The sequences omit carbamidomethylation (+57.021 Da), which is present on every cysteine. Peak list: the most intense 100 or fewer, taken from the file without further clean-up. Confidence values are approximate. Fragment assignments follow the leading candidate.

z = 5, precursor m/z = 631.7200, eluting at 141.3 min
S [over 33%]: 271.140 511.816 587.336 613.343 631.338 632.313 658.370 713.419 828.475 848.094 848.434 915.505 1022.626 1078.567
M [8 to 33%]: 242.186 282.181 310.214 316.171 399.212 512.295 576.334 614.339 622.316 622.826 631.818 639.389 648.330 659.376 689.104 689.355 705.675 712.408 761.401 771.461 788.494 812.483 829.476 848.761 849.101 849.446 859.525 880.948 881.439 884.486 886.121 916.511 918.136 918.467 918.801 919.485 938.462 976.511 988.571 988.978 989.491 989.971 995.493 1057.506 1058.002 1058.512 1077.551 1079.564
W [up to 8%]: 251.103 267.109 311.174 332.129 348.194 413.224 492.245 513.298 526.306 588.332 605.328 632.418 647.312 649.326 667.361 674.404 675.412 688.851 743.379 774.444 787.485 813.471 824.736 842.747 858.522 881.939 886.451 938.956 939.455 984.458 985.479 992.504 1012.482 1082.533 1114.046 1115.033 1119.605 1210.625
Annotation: 613.34 y5; 271.14 b3; 848.43 y24+++ isotope; 848.09 y24+++; 1058.00 y20++ isotope; 399.21 y3; 1057.51 y20++; 282.18 int(PIA); 988.98 y19++; 512.30 y4; 316.17 int(IAM); 918.47 y26+++ isotope; 689.36 b13-NH3++ isotope; 881.44 b26+++; 1058.51 y20++ 2nd isotope; 918.80 y26+++ 2nd isotope; 639.39 int(PIAMLL); 938.46 y18++; 918.14 y26+++; 880.95 y17++; 712.41 y6; 884.49 y8; 688.85 b13-NH3++; 1012.48 b19-NH3++; 526.31 int(PIAML); 938.96 y18++ isotope; 1114.05 y21++; 939.46 y18++ 2nd isotope; 1210.63 y12; 413.22 int(MPIA); 813.47 y7; 513.30 y4 isotope; 348.19 y6-NH3++
Best hit: NVGMPIAMLLHTDGAHERPGGDATVTISHR as its M+1 isotope 0.90
Mods: none; Elemental formula: C133H217N43O42S2; Calculated mass: 3152.5608 Da; Explained intensity: 33%; Cleavages seen: 15 of 29; Source protein: Bifunctional methylenetetrahydrofolate dehydrogenase/cyclohydrolase, mitochondrial (MTHFD2, P13995); Protein positions: 204-233; Species: Homo sapiens

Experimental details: Sample origin: Homo sapiens. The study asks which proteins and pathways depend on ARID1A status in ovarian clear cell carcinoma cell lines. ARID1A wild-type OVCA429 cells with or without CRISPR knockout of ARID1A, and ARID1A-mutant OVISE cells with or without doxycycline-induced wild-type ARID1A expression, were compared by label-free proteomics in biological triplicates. Sample details: strain: OVISE; material: cultured cells; genotype: ARID1A mutant with tet-inducible wild-type ARID1A; treatment: doxycycline (ARID1A induction); dose: 1 µg/ml; time: 96 h; medium: RPMI 1640 with 10% fetal calf serum. The proteins underwent trypsin digestion. Note that fragmentation was by HCD.